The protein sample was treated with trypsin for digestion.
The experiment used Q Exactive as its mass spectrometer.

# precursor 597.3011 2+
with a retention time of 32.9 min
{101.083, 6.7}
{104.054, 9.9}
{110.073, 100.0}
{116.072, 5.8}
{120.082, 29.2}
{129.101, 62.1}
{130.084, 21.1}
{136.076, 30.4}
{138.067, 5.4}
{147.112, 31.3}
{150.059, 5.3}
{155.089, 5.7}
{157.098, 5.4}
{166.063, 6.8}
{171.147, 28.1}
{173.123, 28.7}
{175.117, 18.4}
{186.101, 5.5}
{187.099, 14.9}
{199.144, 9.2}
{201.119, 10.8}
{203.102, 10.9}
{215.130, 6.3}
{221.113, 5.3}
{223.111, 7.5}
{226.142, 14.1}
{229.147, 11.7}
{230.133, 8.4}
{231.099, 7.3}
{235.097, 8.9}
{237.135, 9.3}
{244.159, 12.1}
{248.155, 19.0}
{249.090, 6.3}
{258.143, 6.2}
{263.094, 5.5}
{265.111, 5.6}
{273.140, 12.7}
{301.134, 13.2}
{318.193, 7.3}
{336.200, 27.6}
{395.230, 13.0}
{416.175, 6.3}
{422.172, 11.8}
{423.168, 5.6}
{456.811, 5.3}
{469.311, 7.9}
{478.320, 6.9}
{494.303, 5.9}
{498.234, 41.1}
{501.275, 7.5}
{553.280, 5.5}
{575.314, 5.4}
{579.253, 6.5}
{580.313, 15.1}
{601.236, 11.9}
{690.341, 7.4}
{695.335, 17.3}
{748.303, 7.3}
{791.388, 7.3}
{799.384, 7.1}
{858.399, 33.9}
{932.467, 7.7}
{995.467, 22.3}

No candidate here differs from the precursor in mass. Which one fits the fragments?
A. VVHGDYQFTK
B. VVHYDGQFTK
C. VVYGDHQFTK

B: VVHYDGQFTK. Count the b and y ions that match: 8 for A, 10 for B and 6 for C.

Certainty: 99%
Fragment matches: {"147.11": "y1", "395.23": "y3", "580.31": "y5", "695.34": "y6", "858.40": "y7", "995.47": "y8", "498.23": "y8^2+", "199.14": "b2", "336.20": "b3", "799.38": "b7", "129.10": "y1-H2O", "318.19": "b3-H2O", "171.15": "a2", "237.14": "internal-VH", "110.07": "immonium H", "120.08": "immonium F", "136.08": "immonium Y"}